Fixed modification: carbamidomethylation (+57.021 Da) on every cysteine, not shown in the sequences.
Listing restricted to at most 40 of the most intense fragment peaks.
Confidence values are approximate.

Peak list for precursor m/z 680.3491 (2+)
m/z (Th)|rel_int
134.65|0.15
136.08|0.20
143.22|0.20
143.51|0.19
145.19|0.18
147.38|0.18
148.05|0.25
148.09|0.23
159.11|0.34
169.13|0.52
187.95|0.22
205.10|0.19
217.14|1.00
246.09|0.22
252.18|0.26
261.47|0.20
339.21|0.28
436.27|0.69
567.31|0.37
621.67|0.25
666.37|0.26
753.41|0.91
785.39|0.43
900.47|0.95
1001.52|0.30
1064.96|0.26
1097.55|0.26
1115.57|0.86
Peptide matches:
1. IMNTFSVMPSPK[+8.0142] | 0.99
Mods: a heavy SILAC label on K12; Precursor error: +1.4 ppm; Cleavages seen: 9 of 11; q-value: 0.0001; Order not shown by the fragments: I1-M2, P11-K12
Interpreted peaks:
a2: 217.14
int MN: 246.09
y2: 252.18
y3: 339.21
y4: 436.27
y5: 567.31
y6: 666.37
y7: 753.41
y8: 900.47
y9: 1001.52
y10-H2O: 1097.55
y10: 1115.57

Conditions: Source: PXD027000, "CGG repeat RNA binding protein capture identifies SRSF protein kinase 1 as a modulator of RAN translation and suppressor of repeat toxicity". Taxon: Homo sapiens. Triplex SILAC HEK293T, PP7-tagged RNA baits captured with PCP-3xFLAG on M2 FLAG beads; on-bead DTT reduction and trypsin digestion; 50 cm PepMap C18 nano-LC, 180 min gradient; Orbitrap Fusion. Recorded for this sample: strain: HEK293T; material: cells; extract: FLAG pull-down of PP7-tagged RNA. Proteolysis: trypsin. Mass spectrometer: Orbitrap Fusion. Fragmentation method: HCD.